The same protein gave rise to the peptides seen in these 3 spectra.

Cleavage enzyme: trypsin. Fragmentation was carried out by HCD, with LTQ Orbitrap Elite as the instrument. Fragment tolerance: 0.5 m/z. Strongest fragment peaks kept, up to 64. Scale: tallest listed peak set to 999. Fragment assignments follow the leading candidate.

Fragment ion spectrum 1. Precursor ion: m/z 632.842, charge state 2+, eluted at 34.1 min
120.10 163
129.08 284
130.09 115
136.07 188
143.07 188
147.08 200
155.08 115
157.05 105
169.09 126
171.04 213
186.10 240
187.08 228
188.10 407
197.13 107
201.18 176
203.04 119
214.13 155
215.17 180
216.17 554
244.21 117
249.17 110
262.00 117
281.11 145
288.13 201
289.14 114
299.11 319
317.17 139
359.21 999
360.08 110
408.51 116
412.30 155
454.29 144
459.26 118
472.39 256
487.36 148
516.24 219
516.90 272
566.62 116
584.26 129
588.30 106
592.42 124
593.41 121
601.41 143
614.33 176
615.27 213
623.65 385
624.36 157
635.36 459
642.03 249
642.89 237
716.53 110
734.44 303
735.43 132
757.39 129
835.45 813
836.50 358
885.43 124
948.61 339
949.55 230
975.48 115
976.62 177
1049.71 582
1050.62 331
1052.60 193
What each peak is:
359.21,y_3
835.45,y_7
1049.71,y_9
216.17,b_2
635.36,y_5
188.10,a_2
623.65,parent-18^2+
836.50,y_7 isotope
948.61,y_8
1050.62,y_9 isotope
299.11,b_3-18
734.44,y_6
129.08,y_1-18
472.39,y_4
949.55,y_8 isotope
147.08,y_1
136.07,Y immonium
412.30,b_4-18
454.29,y_4-18
317.17,b_3
735.43,y_6 isotope
360.08,y_3 isotope
Ranked matches:
- NTTLTVYLPDK - very high, 99%

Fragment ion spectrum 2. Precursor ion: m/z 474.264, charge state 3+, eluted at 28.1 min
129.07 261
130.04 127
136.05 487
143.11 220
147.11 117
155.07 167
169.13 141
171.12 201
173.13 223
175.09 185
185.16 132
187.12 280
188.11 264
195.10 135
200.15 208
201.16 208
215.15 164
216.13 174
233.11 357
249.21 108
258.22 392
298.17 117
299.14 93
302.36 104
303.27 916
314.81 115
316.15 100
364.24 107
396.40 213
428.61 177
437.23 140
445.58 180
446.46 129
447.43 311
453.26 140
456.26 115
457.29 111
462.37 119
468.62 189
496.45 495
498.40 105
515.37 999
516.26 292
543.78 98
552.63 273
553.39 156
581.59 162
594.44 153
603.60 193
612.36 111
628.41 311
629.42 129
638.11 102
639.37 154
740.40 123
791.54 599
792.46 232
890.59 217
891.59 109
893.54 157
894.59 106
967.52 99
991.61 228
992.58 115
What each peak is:
515.37,y_4
303.27,y_2
791.54,y_6
496.45,y_8^2+
136.05,Y immonium
258.22,y_4^2+
628.41,y_5
516.26,y_4 isotope
792.46,y_6 isotope
991.61,y_8
890.59,y_7
396.40,y_6^2+
603.60,y_10^2+
468.62,parent-18^3+
175.09,y_1
216.13,b_2
629.42,y_5 isotope
992.58,y_8 isotope
314.81,y_5^2+
612.36,b_6-18
891.59,y_7 isotope
Ranked matches:
- NTTLTVYLPDKR - very high, 99%

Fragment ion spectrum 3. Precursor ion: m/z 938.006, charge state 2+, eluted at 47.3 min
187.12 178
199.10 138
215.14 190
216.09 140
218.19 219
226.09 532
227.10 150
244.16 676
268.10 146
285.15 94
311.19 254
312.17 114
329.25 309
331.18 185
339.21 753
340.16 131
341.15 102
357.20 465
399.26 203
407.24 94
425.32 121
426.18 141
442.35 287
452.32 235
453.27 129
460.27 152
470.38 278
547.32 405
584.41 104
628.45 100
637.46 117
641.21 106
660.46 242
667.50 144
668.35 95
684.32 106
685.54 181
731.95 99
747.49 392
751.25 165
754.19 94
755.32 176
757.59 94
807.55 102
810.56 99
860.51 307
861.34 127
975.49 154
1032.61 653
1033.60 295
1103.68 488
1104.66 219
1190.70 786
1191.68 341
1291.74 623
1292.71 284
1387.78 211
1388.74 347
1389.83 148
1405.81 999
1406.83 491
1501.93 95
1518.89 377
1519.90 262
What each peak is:
1405.81,y_14
1190.70,y_12
339.21,b_4-18
244.16,b_3
1032.61,y_10
1291.74,y_13
226.09,b_3-18
1406.83,y_14 isotope
1103.68,y_11
357.20,b_4
547.32,y_5
747.49,y_7
1518.89,y_15
1388.74,y_14-17
1191.68,y_12 isotope
329.25,a_4
860.51,y_8
1033.60,y_10 isotope
442.35,a_5 or y_4-18
1292.71,y_13 isotope
470.38,b_5
1519.90,y_15 isotope
660.46,y_6
452.32,b_5-18
218.19,y_2
1104.66,y_11 isotope
1387.78,y_14-18 or a_15
331.18,y_3
685.54,b_7
975.49,y_9
460.27,y_4
1389.83,y_14-17 isotope
667.50,b_7-18
861.34,y_8 isotope
584.41,b_6
807.55,y_16-18^2+
Ranked matches:
- AATLLNTSAGDLSISEIAK - very high, 99%

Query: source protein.
Peptidase S1 and S6 chymotrypsin/Hap (Ccel_2990, B8I8V2, Ruminiclostridium cellulolyticum).

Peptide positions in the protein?
AATLLNTSAGDLSISEIAK (99-117), NTTLTVYLPDK (180-190), NTTLTVYLPDKR (180-191).

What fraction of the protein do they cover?
31 of 428 residues; coverage 7%.